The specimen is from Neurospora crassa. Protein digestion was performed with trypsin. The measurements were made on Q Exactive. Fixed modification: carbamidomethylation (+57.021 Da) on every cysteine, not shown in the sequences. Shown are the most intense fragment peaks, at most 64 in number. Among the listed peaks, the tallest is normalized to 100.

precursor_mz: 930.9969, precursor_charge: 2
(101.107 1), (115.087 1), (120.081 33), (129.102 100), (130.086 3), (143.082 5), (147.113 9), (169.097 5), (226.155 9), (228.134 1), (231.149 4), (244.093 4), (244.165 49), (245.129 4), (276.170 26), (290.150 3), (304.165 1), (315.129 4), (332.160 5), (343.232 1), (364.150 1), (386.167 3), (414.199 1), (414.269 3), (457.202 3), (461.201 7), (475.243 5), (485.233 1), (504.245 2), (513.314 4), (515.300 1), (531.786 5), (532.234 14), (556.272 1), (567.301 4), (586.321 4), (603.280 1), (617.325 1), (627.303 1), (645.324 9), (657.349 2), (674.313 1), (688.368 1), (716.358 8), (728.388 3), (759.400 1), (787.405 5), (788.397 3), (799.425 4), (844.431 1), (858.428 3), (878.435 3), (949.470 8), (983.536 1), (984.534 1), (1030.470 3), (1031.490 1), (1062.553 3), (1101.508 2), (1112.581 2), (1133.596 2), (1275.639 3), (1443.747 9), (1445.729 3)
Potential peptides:
* AAFKPAYEAIAAAGDAVPK: secure
Elemental formula: C86H133N21O25
Precursor mass error: +0.6 ppm
Matched intensity: 85%
Backbone bonds with an ion: 16 of 18
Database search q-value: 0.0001
Source protein: 5-methyltetrahydropteroyltriglutamate--homocysteine S-methyltransferase (met-8, Q1K5P6)
Residues: 223-241
Protein's organism: Neurospora crassa
Precursor neutral mass: 1859.979 Da
Stretches of unproven order: G14-D15
Peak assignments: immonium K 101.107 | a2 115.087 | immonium F 120.081 | y1-H2O 129.102 | y1-NH3 130.086 | b2 143.082 | y1 147.113 | internal PA 169.097 | y2-H2O 226.155 | internal AGD 244.093 | y2 244.165 | internal FK 276.170 | b3 290.150 | internal AAGD 315.129 | internal PAY 332.160 | y3 343.232 | internal AYE 364.150 | y4 414.269 | internal PAYE 461.201 | b9++ 475.243 | b5 515.300 | b10++ 531.786 | internal PAYEA 532.234 | b11++ 567.301 | y6 586.321 | internal PAYEAI 645.324 | y7 657.349 | y8 728.388 | y9 799.425 | b8 878.435 | b9 949.470 | y11 983.536 | y11 M+1 984.534 | b10 1062.553 | y12 1112.581 | b11 1133.596 | y13 1275.639 | y15 1443.747